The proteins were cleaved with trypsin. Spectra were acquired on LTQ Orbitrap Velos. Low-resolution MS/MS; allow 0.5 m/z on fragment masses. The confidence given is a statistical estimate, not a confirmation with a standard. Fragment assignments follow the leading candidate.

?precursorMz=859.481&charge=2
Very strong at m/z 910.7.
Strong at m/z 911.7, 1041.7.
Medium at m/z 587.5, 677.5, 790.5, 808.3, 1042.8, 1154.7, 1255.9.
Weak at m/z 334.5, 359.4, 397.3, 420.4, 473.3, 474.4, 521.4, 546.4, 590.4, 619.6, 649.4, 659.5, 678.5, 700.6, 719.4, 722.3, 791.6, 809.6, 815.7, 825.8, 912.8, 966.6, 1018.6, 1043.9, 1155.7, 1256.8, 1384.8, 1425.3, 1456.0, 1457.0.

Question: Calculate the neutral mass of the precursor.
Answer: Neutral mass = 2 × (m/z − 1.00728) = 1716.947 Da.

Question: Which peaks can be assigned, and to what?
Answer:
334.5,b3
359.4,y3
474.4,y4
521.4,y9++
546.4,b5-H2O
587.5,y5
619.6,y11-H2O++
649.4,a6
659.5,b6-H2O
677.5,b6
678.5,b6 M+1
700.6,y6
790.5,b7-H2O
791.6,b7-H2O M+1
808.3,b7
910.7,y8
911.7,y8 M+1
1018.6,b9
1041.7,y9
1042.8,y9 M+1
1154.7,y10
1155.7,y10 M+1
1255.9,y11
1256.8,y11 M+1
1384.8,y12
1456.0,y13

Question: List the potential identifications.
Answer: YVAETLMPLILDLAR 99%